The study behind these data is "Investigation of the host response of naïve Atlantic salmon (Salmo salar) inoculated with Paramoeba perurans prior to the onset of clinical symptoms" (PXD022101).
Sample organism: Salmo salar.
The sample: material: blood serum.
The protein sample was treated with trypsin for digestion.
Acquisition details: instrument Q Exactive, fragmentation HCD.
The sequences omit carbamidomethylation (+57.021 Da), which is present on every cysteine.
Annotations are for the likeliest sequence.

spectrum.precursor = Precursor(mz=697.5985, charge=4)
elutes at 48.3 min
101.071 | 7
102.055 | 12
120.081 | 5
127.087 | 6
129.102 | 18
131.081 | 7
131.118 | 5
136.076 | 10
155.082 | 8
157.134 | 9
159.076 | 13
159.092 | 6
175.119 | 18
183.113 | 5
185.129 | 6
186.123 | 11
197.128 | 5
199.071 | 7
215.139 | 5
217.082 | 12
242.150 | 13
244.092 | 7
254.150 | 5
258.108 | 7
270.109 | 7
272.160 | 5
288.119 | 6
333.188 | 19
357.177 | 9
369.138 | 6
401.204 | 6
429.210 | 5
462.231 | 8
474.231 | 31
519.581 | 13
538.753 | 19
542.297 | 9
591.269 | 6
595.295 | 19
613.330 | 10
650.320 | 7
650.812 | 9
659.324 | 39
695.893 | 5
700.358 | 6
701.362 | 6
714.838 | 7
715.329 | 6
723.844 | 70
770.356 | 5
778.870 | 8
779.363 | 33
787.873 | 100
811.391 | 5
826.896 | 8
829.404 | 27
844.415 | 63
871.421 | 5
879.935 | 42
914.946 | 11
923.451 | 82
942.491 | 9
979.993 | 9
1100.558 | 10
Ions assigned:
* 175.119 = y1
* 333.188 = y3
* 462.231 = y4
* 591.269 = y5
* 474.231 = y8²⁺
* 538.753 = y9²⁺
* 595.295 = y10²⁺
* 659.324 = y11²⁺
* 723.844 = y12²⁺
* 787.873 = y13²⁺
* 844.415 = y14²⁺
* 879.935 = y15²⁺
* 923.451 = y16²⁺
* 979.993 = y17²⁺
* 186.123 = b2
* 429.210 = b4
* 542.297 = b5
* 613.330 = b6
* 700.358 = b7
* 829.404 = b8
* 942.491 = b9
* 1100.558 = b11
* 650.320 = y11-H2O²⁺
* 650.812 = y11-NH3²⁺
* 714.838 = y12-H2O²⁺
* 715.329 = y12-NH3²⁺
* 778.870 = y13-H2O²⁺
* 779.363 = y13-NH3²⁺
* 871.421 = y15-NH3²⁺
* 914.946 = y16-NH3²⁺
* 811.391 = b8-H2O
* 131.081 = int AS-CO
* 157.134 = int IA-CO
* 159.076 = int AS
* 185.129 = int IA
* 199.071 = int SE-H2O
* 217.082 = int SE
* 242.150 = int LQ
* 244.092 = int NE
* 254.150 = int IAS-H2O
* 258.108 = int QE
* 270.109 = int ASE-H2O
* 272.160 = int IAS
* 288.119 = int ASE
* 357.177 = int NEI
* 401.204 = int EIAS
* 101.071 = imm. Q
* 102.055 = imm. E
Rank 1: GKNEIASEISALQEQLEAREEESAR
Certainty: 99%
Mods: none; Molecular formula: C114H191N35O46; Calculated mass: 2786.3682 Da; Precursor error: -1.2 ppm; Matched intensity: 88%; From protein: Leucine-rich repeat-containing protein DDB_G0290503 isoform X1 (LOC106569441, A0ABM3CUI0); Observed mass: 2786.365 Da; Order not fixed by the main ion series: G1-K2, N3-E4, A18-E20, S23-A24